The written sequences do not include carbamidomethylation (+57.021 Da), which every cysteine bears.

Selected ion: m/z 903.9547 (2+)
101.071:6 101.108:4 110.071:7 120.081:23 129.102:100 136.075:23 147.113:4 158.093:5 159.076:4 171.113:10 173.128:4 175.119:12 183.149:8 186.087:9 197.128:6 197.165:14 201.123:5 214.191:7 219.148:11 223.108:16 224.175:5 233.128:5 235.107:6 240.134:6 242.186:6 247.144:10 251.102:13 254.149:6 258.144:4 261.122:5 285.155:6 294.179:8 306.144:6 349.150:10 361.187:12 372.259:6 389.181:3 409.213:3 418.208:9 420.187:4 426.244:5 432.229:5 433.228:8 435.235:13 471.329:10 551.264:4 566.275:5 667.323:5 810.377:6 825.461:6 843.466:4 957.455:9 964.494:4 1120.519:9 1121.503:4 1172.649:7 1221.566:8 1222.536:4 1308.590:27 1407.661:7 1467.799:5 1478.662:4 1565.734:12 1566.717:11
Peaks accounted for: 175.119 is y1 +R; 435.235 is y3 +PY; 566.275 is y4 +M; 667.323 is y5 +T; 810.377 is y6 +E[+14.0157]; 957.455 is y7 +F; 1120.519 is y8 +Y; 1221.566 is y9 +T; 1308.590 is y10 +S; 1407.661 is y11 +V; 1565.734 is y13 +SA; 242.186 is b2 +KI; 158.093 is y1-NH3; 418.208 is y3-NH3; 224.175 is b2-H2O; 101.108 is a1; 214.191 is a2; 240.134 is int SAV-H2O; 258.144 is int SAV; 120.081 is F immonium; 136.075 is Y immonium
Interpretation: KISAVSTYFE[+14.0157]TMPYR, probable
Theoretical neutral mass: 1805.9022 Da | Error: -4.1 ppm | Intensity explained: 34% | Backbone bonds with an ion: 11 of 14 | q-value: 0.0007 | Protein: Serine hydroxymethyltransferase, cytosolic (for, P34898) | Location: 151-165 | Species: Neurospora crassa | Precursor neutral mass: 1805.895 Da

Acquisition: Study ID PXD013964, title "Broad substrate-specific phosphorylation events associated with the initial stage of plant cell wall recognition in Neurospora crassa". In terms of species, the sample is from Neurospora crassa. Sample conditions: strain: FGSC 2489; genotype: wild type; medium: Vogel's salts, pre-grown on 2% sucrose; treatment: glucomannodextrins; dose: 2 mM; time: 2 minute. Digestion of the proteins employed trypsin. The mass spectrometer was Q Exactive.